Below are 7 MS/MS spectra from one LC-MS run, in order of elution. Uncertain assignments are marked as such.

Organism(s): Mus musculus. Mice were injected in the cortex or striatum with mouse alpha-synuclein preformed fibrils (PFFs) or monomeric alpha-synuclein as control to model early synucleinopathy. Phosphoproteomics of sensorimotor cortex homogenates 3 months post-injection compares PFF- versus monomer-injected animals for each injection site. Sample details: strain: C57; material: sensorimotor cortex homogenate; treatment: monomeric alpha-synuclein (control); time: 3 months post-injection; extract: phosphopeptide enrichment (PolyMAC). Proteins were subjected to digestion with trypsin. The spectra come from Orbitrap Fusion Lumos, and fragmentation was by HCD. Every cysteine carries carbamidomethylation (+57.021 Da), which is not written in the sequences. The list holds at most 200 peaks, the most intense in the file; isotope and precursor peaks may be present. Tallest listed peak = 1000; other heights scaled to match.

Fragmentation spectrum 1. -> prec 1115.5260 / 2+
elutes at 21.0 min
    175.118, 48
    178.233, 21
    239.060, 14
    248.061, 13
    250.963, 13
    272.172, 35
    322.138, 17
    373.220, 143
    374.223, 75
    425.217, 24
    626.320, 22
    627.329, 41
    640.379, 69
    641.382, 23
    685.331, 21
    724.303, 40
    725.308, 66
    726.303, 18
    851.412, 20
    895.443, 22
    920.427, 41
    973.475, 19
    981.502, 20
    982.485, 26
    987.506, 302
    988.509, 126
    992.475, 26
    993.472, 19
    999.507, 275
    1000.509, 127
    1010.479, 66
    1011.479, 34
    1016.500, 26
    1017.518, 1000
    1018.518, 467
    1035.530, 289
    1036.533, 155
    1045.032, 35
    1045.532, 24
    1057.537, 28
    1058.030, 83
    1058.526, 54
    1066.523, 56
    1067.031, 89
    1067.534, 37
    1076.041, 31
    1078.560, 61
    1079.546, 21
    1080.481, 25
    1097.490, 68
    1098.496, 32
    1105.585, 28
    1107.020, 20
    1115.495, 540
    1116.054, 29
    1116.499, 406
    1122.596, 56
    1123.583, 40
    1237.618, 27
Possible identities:
1. TGYETSKKDPSQTS(ph)PLGTPR	60%
2. TGYETSKKDPS(ph)QTSPLGTPR	15%
3. TGYETSKKDPSQT(ph)SPLGTPR	10%
Positional isomers that this scan does not fully resolve.
Source protein: Pleckstrin homology domain-containing family A member 6 (Plekha6, Q7TQG1)
Peak annotations (best match):
mz,ion
175.118,y1
272.172,y2
322.138,b3
373.220,y3
374.223,y3+i
640.379,y6
641.382,y6+i
895.443,b8
920.427,b17-18(2+)
982.485,a9
987.506,y18-98(2+)
992.475,b9-18
993.472,b9-18+i
1010.479,b9
1011.479,b9+i
1066.523,precursor-98(2+)
1067.031,precursor-98(2+)+i
1067.534,precursor-98(2+)+2i
1107.020,precursor-17(2+)
1122.596,y11-98
1237.618,y12-98

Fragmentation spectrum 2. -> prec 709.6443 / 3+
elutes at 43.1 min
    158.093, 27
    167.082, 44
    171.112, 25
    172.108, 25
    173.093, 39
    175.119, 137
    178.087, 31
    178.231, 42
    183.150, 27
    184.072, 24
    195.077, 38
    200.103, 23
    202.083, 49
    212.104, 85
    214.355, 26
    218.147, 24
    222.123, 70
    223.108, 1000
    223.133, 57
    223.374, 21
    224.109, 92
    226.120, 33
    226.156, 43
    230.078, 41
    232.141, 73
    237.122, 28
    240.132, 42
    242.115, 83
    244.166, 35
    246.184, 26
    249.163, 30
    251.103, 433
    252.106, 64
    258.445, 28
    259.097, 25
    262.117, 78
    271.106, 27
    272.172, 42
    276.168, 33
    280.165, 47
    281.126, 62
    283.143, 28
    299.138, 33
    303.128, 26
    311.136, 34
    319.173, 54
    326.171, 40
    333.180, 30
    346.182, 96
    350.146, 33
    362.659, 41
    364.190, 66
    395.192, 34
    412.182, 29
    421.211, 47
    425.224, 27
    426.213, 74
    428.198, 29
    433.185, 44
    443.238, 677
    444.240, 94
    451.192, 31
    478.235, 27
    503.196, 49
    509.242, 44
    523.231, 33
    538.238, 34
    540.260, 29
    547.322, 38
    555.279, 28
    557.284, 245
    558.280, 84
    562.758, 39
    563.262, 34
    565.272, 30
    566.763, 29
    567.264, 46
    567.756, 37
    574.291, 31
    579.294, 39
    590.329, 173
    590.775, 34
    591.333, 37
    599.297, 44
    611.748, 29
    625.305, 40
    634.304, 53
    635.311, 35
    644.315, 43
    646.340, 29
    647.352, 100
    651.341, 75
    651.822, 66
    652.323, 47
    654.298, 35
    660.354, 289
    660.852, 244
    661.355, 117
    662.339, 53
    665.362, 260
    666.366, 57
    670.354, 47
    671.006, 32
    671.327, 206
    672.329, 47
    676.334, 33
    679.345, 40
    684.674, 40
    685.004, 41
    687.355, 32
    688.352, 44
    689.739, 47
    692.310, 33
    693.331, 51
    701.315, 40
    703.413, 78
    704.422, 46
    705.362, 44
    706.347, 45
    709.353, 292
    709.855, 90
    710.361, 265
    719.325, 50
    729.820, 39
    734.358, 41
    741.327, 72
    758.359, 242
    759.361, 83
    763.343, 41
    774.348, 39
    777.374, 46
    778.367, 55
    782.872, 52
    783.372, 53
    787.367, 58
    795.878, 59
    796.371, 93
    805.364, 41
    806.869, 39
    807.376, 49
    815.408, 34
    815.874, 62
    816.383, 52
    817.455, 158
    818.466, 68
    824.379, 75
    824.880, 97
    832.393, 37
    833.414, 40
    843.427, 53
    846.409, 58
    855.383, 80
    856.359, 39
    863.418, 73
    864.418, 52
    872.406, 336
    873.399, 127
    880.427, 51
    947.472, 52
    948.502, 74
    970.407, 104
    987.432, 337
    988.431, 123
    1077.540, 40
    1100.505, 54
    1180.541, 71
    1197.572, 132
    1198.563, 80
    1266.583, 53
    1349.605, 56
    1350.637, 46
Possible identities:
1. SYLGPGSTS(ph)PLDNSNNPNGR	60%
2. SYLGPGS(ph)TSPLDNSNNPNGR	35%
Positional isomers that this scan does not fully resolve.
Source protein: Sodium-dependent neutral amino acid transporter SLC6A17 (Slc6a17, Q8BJI1)
Peak annotations (best match):
mz,ion
158.093,y1-17
171.112,LG internal
175.119,y1
184.072,NS-18 internal
202.083,NS internal
212.104,NP internal
222.123,y4(2+)
223.108,a2
224.109,a2+i
230.078,DN internal
232.141,y2
242.115,PGS internal
251.103,b2
252.106,b2+i
299.138,GPGS internal
326.171,PLD internal
346.182,y3
364.190,b3
421.211,b4
426.213,y4-17
428.198,y8-17(2+)
443.238,y4
444.240,y4+i
540.260,y5-17
557.284,y5
590.775,y11-17(2+)
599.297,y11(2+)
644.315,b7-18
654.298,y6-17
671.327,y6
672.329,y6+i
741.327,y7-17
758.359,y7
759.361,y7+i
832.393,b9-98
855.383,y8-17
872.406,y8
970.407,y9-17
987.432,y9
988.431,y9+i
1100.505,y10
1180.541,y11-17
1197.572,y11
1266.583,y12-98

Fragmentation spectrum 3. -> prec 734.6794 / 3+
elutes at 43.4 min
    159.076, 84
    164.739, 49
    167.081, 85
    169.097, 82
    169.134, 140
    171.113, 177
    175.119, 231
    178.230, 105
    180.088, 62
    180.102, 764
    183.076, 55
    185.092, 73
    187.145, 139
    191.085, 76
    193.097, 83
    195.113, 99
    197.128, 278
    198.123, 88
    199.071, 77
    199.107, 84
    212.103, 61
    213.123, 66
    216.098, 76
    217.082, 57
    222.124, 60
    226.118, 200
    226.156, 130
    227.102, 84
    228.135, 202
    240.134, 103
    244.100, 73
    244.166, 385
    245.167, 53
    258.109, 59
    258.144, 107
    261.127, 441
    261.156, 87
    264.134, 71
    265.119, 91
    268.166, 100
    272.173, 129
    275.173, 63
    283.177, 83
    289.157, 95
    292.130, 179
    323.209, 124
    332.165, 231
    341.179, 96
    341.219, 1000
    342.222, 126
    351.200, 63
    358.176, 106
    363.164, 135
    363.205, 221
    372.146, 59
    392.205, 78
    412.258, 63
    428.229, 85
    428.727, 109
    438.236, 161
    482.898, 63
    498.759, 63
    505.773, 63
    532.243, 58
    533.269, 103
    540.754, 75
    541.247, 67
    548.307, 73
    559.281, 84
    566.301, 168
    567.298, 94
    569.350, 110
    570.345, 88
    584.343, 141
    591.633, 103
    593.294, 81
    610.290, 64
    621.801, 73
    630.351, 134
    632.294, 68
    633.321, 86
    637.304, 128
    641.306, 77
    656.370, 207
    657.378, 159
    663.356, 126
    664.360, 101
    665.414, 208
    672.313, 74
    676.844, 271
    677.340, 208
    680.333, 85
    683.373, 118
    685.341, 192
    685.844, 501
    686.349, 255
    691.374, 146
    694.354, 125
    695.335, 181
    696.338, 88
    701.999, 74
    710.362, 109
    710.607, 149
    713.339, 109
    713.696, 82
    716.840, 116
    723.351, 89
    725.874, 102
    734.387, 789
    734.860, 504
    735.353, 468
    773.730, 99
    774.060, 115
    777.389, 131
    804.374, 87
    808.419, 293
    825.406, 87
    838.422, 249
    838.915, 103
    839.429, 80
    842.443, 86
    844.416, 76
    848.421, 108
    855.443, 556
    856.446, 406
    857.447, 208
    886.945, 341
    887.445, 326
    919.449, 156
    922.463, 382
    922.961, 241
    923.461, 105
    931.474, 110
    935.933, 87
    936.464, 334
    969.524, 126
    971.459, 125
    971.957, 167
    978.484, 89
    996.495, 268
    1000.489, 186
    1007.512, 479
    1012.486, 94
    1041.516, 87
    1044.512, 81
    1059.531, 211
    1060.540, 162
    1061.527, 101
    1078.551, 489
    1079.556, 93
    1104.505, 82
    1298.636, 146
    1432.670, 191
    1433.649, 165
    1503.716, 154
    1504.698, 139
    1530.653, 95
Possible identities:
1. IM(ox)APPERDLS(ph)PSEGDVAPPK	90%
Mods: oxidation on M2 and phosphorylation on S10 | Elemental formula: C91H149N24O35PS | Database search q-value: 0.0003 | Source protein: Capping protein inhibiting regulator of actin like (Cracdl, E9Q3M9)
Peak annotations:
mz,ion
171.113,y3(2+)
197.128,b2-64
226.156,y2-18
244.166,y2
245.167,y2+i
261.127,b2
268.166,b3-64
323.209,y3-18
332.165,b3
341.219,y3
342.222,y3+i
412.258,y4
498.759,y10(2+)
533.269,y11-98(2+)
637.304,b6-18
683.373,y7
713.339,precursor-64(3+)
838.422,y16-98(2+)
886.945,y17-98(2+)
887.445,y17-98(2+)+i
922.463,y18-98(2+)
922.961,y18-98(2+)+i
923.461,y18-98(2+)+2i
935.933,y17(2+)
971.459,y18(2+)
971.957,y18(2+)+i
978.484,y10-18
996.495,y10

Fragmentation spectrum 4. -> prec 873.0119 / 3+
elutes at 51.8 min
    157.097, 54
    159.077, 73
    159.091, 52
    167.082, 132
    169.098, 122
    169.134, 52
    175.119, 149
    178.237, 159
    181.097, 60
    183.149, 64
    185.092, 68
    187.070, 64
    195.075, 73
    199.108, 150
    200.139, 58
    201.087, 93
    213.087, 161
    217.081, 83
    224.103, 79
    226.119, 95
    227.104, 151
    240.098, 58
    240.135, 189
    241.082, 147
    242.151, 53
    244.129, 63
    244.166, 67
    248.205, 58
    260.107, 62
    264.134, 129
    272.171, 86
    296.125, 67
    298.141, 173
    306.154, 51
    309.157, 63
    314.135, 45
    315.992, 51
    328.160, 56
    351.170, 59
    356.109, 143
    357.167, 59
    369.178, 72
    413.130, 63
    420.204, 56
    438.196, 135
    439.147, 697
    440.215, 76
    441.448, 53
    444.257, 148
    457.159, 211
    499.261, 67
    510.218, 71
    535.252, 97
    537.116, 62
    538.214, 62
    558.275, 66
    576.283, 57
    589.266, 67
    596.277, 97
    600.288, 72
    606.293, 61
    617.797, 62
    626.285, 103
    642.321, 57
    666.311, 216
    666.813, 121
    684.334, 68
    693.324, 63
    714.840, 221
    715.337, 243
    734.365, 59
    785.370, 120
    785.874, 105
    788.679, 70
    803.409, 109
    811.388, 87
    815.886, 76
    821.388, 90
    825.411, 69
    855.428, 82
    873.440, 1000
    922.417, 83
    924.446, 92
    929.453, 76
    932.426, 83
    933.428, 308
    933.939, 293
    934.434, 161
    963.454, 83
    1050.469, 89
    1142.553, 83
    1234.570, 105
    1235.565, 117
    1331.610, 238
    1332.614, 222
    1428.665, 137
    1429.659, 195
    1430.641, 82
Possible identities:
1. (ac)-S(ph)EDTVPEAAS(ph)PPPSQGQHYFDR	90%
Mods: acetylation on the N-terminus, phosphorylation on S1 and phosphorylation on S10 | Elemental formula: C106H155N29O45P2 | Source protein: Beta-adducin (Add2, Q9QYB8)
Peak annotations:
mz,ion
175.119,y1
241.082,b2-98
298.141,PEA internal
356.109,b3-98
369.178,y5(2+)
457.159,b4-98
537.116,b4-18
600.288,y4
666.311,y11(2+)
666.813,y11(2+)+i
714.840,y12(2+)
715.337,y12(2+)+i
922.417,y7
933.428,y17-98(2+)
1050.469,y8
1234.570,y10
1235.565,y10+i
1331.610,y11
1332.614,y11+i
1428.665,y12
1429.659,y12+i

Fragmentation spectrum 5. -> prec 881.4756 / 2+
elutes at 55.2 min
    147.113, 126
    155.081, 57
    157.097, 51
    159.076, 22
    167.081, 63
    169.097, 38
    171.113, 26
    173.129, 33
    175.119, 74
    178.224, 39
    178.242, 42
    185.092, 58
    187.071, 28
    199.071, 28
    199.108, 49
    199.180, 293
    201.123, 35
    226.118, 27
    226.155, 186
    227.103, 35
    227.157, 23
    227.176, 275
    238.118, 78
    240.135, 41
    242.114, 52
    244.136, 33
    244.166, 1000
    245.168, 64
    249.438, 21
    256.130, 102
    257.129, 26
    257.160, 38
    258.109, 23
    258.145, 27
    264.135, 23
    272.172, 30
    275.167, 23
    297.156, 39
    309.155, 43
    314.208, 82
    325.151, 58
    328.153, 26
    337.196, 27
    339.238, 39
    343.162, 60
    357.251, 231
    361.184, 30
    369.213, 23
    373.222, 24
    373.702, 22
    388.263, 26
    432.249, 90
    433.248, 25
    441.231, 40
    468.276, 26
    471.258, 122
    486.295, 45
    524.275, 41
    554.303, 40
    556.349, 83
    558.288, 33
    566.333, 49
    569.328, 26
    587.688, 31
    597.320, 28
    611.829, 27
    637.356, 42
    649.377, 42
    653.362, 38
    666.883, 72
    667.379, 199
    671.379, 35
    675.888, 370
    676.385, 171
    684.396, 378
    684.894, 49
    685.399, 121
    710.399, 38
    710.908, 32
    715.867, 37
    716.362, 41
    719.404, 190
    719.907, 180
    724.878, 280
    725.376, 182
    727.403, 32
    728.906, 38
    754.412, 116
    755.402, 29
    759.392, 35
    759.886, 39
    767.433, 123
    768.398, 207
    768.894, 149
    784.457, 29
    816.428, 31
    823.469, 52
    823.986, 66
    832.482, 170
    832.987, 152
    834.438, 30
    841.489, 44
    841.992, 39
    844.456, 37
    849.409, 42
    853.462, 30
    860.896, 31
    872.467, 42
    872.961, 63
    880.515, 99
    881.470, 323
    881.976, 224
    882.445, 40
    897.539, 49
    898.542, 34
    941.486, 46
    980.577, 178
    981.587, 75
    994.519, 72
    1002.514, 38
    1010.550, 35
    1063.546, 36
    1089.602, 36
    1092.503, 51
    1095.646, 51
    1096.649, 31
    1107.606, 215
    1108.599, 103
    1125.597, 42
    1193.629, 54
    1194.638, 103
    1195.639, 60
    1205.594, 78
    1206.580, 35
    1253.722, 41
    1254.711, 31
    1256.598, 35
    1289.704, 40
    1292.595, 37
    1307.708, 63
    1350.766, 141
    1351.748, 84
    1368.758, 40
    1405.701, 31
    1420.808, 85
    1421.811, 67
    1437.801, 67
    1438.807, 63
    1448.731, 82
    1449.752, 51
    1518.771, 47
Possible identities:
1. LLSPGTSKIT(ph)PTELPK	99%
Mods: phosphorylation on T10 | Elemental formula: C76H133N18O27P | Source protein: Intersectin-1 (Itsn1, Q9Z0R4)
Peak annotations:
mz,ion
147.113,y1
155.081,PG internal
157.097,SP-28 internal
159.076,GT internal
167.081,SP-18 internal
171.113,PT-28 internal
173.129,LS-28 internal
185.092,SP internal
199.108,PT internal
199.180,a2
201.123,LS internal
226.155,y2-18
227.157,y2-18+i
227.176,b2
238.118,PGT-18 internal
242.114,SPG internal
244.166,y2
245.168,y2+i
256.130,PGT internal
314.208,b3
328.153,PTE internal
339.238,y3-18
343.162,SPGT internal
357.251,y3
468.276,b5
471.258,PGTSK internal
486.295,y4
569.328,b6
597.320,y10(2+)
667.379,y6-17
675.888,y13-98(2+)
676.385,y13-98(2+)+i
684.396,y6
685.399,y6+i
715.867,y13-18(2+)
716.362,y13-17(2+)
719.404,y14-98(2+)
719.907,y14-98(2+)+i
724.878,y13(2+)
725.376,y13(2+)+i
759.392,y14-18(2+)
759.886,b14(2+)
767.433,b8-17
768.398,y14(2+)
768.894,y14(2+)+i
784.457,b8
816.428,y15-17(2+)
832.482,precursor-98(2+)
832.987,precursor-98(2+)+i
872.467,precursor-18(2+)
872.961,precursor-17(2+)
881.470,precursor(2+)
881.976,precursor(2+)+i
897.539,b9
898.542,b9+i
980.577,b10-98
981.587,b10-98+i
1095.646,y10-98
1096.649,y10-98+i
1193.629,y10
1253.722,y12-98
1307.708,b13-98
1350.766,y13-98
1405.701,b13
1420.808,b14-98
1421.811,b14-98+i
1437.801,y14-98
1438.807,y14-98+i
1448.731,y13
1518.771,b14

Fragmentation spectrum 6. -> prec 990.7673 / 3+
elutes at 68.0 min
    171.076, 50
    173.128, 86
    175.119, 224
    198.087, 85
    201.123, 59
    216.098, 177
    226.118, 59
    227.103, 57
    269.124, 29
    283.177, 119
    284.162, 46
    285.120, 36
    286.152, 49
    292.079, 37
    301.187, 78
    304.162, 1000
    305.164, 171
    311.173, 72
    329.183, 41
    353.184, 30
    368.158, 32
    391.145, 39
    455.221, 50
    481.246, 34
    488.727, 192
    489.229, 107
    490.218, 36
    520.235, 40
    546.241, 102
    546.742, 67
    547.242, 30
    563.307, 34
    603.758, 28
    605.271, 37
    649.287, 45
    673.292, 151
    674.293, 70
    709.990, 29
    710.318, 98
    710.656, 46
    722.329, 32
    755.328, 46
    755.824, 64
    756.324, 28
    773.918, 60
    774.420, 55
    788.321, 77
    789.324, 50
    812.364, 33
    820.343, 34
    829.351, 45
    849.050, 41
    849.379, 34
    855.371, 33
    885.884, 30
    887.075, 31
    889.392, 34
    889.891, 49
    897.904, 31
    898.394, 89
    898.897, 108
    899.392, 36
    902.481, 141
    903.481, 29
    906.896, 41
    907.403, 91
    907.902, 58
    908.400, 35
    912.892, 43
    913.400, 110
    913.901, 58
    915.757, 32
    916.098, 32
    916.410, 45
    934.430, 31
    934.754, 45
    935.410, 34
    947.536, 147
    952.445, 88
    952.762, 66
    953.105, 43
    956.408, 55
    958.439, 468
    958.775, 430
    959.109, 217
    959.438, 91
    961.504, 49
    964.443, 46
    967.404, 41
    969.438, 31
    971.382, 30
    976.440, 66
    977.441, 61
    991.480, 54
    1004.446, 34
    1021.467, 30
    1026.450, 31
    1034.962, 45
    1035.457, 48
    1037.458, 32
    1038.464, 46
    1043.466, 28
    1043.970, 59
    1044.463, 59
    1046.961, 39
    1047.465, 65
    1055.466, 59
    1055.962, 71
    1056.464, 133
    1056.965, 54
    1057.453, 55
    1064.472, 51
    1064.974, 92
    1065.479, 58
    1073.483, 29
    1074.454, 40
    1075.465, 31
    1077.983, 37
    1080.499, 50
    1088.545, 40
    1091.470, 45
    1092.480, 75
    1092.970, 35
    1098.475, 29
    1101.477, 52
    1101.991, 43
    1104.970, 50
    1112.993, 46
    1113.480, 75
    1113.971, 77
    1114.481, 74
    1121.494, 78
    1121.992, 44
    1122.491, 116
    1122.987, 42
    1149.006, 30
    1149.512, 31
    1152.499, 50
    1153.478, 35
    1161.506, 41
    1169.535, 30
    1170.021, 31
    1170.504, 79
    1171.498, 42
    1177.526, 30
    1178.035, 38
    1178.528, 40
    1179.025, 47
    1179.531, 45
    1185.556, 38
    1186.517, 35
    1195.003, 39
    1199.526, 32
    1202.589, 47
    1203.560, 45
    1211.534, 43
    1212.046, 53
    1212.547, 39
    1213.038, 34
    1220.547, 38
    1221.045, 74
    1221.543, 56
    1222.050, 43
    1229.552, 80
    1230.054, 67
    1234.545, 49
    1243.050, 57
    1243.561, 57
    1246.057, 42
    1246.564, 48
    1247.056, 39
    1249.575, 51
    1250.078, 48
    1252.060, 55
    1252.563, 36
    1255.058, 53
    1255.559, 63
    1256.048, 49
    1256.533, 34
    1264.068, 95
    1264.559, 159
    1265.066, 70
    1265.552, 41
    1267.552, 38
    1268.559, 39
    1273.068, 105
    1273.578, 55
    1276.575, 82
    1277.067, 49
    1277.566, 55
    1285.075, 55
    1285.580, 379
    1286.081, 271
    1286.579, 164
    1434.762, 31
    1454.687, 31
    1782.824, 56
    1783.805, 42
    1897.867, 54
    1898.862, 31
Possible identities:
1. AGSISTLDSLDFARYS(ph)DDGNRETDER	80%
2. AGSISTLDS(ph)LDFARYSDDGNRETDER	5%
3. something else	15%
Positional isomers that this scan does not fully resolve.
Source protein: RAB11-binding protein RELCH (Relch, Q148V7)
Peak annotations (best match):
mz,ion
175.119,y1
198.087,b3-18
216.098,b3
286.152,y2-18
301.187,a4
304.162,y2
305.164,y2+i
311.173,b4-18
329.183,b4
488.727,y8(2+)
489.229,y8(2+)+i
520.235,y4
546.241,y9(2+)
546.742,y9(2+)+i
547.242,y9(2+)+2i
603.758,y10(2+)
649.287,y5
906.896,y15-98(2+)
958.439,y8-18
959.438,y8-18+i
976.440,y8
977.441,y8+i
1064.472,y18-98(2+)
1064.974,y18-98(2+)+i
1065.479,y18-98(2+)+2i
1074.454,y9-17
1075.465,y9-17+i
1091.470,y9
1152.499,b21-18(2+)
1161.506,b21(2+)
1267.552,b23-18(2+)
1285.075,b24-98(2+)

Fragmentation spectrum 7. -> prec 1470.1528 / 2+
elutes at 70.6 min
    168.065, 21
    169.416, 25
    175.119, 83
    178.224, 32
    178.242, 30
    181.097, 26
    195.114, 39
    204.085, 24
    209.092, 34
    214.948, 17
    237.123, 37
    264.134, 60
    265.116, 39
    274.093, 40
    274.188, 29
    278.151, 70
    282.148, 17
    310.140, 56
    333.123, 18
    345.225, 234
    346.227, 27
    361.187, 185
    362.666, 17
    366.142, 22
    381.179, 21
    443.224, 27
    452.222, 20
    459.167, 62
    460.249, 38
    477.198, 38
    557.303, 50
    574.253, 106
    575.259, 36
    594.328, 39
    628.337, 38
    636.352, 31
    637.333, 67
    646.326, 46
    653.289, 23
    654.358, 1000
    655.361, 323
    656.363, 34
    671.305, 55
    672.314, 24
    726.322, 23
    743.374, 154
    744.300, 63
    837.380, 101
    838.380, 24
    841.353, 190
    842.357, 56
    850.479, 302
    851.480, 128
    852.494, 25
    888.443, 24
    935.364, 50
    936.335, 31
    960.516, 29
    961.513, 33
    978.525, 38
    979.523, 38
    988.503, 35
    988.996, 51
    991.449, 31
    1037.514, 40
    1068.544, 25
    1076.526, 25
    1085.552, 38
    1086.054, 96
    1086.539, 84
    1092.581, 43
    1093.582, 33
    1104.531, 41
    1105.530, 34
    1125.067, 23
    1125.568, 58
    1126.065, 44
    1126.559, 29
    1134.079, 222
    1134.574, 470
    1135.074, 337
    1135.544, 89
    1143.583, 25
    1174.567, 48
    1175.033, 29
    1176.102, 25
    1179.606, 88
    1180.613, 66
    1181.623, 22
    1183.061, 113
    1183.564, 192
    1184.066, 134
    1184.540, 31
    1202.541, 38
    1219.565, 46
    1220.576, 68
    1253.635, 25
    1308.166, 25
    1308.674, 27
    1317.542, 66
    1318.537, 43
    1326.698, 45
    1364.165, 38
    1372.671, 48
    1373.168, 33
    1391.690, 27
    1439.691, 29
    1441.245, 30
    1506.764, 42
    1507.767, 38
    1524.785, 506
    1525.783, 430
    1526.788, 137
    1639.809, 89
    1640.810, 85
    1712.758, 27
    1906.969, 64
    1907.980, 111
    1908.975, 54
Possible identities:
1. TYET(ph)PPPS(ph)PGLDPTFSNQPVPPDAVR	90%
2. T(ph)YETPPPS(ph)PGLDPTFSNQPVPPDAVR	10%
Positional isomers that this scan does not fully resolve.
Mods: phosphorylation on T4 and phosphorylation on S8 | Elemental formula: C125H189N31O47P2 | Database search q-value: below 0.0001 | Source protein: MAGUK p55 subfamily member 2 (Mpp2, Q9WV34)
Peak annotations (best match):
mz,ion
175.119,y1
195.114,PP internal
237.123,a2
265.116,b2
274.188,y2
310.140,PPD internal
345.225,y3
346.227,y3+i
381.179,PPDA internal
443.224,y4-17
459.167,PPPS(ph) internal
460.249,y4
477.198,b4-98
557.303,y5
574.253,b5-98
575.259,b5-98+i
636.352,y6-18
637.333,y6-17
654.358,y6
655.361,y6+i
656.363,y6+2i
671.305,b6-98
672.314,b6-98+i
850.479,y8
851.480,y8+i
935.364,b8-98
960.516,y9-18
961.513,y9-17
978.525,y9
979.523,y9+i
988.503,y19-98(2+)
988.996,y19-98(2+)+i
1085.552,y21-98(2+)
1086.054,y21-98(2+)+i
1092.581,y10
1093.582,y10+i
1134.079,y22-98(2+)
1134.574,y22-98(2+)+i
1135.074,y22-98(2+)+2i
1174.567,y22-17(2+)
1179.606,y11
1180.613,y11+i
1181.623,y11+2i
1183.061,y22(2+)
1183.564,y22(2+)+i
1184.066,y22(2+)+2i
1317.542,b12-98
1318.537,b12-98+i
1506.764,y14-18
1507.767,y14-18+i
1524.785,y14
1525.783,y14+i
1526.788,y14+2i
1639.809,y15
1640.810,y15+i
1906.969,y18
1907.980,y18+i
1908.975,y18+2i